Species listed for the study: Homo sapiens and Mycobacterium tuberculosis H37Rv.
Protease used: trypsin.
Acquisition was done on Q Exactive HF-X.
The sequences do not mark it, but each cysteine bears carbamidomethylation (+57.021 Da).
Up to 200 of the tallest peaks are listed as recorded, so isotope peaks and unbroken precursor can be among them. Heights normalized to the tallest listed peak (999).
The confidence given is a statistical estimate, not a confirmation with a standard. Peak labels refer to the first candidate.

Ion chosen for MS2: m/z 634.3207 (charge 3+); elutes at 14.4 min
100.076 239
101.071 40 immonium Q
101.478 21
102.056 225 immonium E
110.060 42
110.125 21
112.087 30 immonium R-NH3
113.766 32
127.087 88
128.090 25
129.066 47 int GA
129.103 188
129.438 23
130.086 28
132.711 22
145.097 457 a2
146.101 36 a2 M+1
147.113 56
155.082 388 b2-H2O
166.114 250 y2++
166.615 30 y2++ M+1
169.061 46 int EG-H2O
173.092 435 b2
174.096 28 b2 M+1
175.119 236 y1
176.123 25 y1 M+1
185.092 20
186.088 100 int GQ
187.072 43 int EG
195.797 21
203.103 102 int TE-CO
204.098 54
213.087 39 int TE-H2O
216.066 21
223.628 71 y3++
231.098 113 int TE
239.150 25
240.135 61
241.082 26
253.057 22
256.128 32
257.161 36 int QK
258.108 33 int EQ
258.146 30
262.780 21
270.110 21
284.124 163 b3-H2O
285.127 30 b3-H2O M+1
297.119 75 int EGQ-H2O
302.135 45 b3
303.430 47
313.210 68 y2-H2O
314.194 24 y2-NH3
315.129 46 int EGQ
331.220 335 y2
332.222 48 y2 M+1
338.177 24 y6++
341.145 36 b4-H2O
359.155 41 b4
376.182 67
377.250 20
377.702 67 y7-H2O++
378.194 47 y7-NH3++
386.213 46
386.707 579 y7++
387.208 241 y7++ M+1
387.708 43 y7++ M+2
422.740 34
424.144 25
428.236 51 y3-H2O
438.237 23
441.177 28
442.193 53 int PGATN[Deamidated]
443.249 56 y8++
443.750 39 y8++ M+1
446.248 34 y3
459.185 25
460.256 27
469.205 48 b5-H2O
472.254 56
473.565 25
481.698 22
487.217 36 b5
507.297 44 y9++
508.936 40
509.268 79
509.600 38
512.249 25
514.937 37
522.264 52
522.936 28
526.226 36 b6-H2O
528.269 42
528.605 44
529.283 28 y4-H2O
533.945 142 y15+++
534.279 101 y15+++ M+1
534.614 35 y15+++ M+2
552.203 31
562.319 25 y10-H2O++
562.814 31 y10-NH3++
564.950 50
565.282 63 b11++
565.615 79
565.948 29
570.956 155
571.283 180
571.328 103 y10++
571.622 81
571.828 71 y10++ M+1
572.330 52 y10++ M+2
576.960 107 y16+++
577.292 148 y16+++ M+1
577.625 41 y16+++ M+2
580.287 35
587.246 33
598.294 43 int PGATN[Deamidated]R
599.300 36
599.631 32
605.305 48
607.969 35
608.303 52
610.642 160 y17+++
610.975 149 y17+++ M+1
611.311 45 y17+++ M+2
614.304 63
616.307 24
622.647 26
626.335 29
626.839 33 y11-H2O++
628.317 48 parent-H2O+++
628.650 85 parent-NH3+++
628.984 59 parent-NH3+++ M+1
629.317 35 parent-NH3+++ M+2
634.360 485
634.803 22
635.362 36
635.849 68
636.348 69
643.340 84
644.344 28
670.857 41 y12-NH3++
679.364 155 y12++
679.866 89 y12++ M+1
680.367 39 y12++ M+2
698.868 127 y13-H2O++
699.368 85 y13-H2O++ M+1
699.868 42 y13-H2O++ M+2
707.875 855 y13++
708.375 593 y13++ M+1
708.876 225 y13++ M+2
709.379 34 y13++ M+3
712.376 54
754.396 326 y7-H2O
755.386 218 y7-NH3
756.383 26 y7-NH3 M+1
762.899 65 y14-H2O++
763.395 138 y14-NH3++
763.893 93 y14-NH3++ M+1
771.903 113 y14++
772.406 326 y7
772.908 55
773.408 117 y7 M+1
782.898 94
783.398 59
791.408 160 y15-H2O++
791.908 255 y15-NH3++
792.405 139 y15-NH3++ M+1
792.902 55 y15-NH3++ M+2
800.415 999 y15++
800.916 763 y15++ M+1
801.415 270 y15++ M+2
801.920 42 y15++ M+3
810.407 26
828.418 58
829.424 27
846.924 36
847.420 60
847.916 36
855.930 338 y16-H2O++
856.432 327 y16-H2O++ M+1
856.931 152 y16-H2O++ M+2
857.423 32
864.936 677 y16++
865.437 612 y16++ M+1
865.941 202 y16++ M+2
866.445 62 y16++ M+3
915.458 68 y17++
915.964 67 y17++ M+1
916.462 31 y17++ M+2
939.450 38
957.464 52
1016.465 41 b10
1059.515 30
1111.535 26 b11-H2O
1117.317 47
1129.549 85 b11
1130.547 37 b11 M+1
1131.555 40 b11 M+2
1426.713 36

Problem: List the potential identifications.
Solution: ATEGQGSEQKIPGATN[Deamidated]RR
Confidence: near certain, 99%
Alternative assignments: none